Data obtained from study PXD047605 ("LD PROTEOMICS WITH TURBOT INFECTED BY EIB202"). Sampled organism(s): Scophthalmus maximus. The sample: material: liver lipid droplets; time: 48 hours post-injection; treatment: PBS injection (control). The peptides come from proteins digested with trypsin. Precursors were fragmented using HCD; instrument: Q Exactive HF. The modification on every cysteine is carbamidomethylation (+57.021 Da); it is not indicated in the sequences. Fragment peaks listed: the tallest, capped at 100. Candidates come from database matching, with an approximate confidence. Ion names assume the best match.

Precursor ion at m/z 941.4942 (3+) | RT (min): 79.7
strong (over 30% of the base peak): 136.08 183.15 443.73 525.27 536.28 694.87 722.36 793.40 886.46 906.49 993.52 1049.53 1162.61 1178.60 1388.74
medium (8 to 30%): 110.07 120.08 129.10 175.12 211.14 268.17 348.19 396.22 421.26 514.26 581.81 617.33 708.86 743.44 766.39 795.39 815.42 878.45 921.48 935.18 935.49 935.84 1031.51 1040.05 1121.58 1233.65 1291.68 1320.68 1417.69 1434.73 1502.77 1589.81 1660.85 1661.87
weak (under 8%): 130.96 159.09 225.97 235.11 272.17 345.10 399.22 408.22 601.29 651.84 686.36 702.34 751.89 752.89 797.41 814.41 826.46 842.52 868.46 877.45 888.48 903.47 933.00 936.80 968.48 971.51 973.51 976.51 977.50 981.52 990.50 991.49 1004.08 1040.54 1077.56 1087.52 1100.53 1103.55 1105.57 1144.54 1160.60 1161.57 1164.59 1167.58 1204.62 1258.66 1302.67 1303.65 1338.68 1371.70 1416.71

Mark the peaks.
- y1, 175.12
- y3, 421.26
- y4, 536.28
- y5, 722.36
- y6, 793.40
- y7, 906.49
- y8, 993.52
- y9, 1121.58
- y10, 1178.60
- y11, 1291.68
- y12, 1388.74
- y12++, 694.87
- y13, 1502.77
- y13++, 751.89
- y14, 1589.81
- y15, 1660.85
- b5, 514.26
- b6, 601.29
- b7, 702.34
- b8, 815.42
- b8++, 408.22
- b9, 886.46
- b9++, 443.73
- b10, 1049.53
- b10++, 525.27
- b11, 1162.61
- b11++, 581.81
- b12, 1233.65
- b12++, 617.33
- b13, 1320.68
- b14, 1434.73
- b15++, 766.39
- y7-H2O, 888.48
- y9-H2O, 1103.55
- y10-NH3, 1161.57
- y12-NH3, 1371.70
- y12-NH3++, 686.36
- y25-H2O++, 1338.68
- b2-H2O++, 120.08
- b9-H2O, 868.46
- b10-H2O, 1031.51
- b13-H2O, 1302.67
- b13-NH3, 1303.65
- b13-H2O++, 651.84
- b14-H2O, 1416.71
- b14-NH3, 1417.69
- b14-H2O++, 708.86
- prec-H2O+++, 935.49
- int PI-CO, 183.15
- int PI, 211.14
- int AY, 235.11
- int PIG, 268.17
- int IAY, 348.19
- int PIGQ, 396.22
- immonium Y, 136.08
- immonium W, 159.09
- y15 iso1, 1661.87

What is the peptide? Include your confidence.
KQDAASTIAYIASNPIGQSLAWDFVR
ID confidence: high, 90%
Not ruled out: -

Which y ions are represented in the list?
y1, y3, y4, y5, y6, y7, y8, y9, y10, y11, y12, y13, y14 and y15.

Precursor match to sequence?
With a calculated m/z of 941.4872, the error comes to +7.4 ppm.